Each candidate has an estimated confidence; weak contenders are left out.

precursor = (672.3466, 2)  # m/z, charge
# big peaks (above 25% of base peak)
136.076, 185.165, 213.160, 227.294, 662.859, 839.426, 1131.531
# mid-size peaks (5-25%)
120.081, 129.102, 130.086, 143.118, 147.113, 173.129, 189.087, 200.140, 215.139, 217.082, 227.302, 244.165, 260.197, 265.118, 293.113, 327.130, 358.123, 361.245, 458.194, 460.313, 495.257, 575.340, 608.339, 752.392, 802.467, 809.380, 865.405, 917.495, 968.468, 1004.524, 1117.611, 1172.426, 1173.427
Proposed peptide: LVYESGSLNFSK
ID confidence: firm, 99%
Close rivals: n/a
Calculated monoisotopic mass: 1342.6769 Da; Precursor error: +1.3 ppm; Matched intensity: 55%; Bonds covered: 7 of 11; Organism: Homo sapiens
Assigned peaks: imm(F) at 120.081; y1-H2O at 129.102; y1-NH3 at 130.086; imm(Y) at 136.076; y1 at 147.113; a2 at 185.165; internal ES-CO at 189.087; b2 at 213.160; internal ES at 217.082; internal YE-CO at 265.118; internal YE at 293.113; y4 at 495.257; y5 at 608.339; y7 at 752.392; y8 at 839.426; y9 at 968.468; y10 at 1131.531

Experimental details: Material from Homo sapiens was analysed. The protease here was trypsin. Instrument and fragmentation method: Orbitrap Exploris 480, HCD.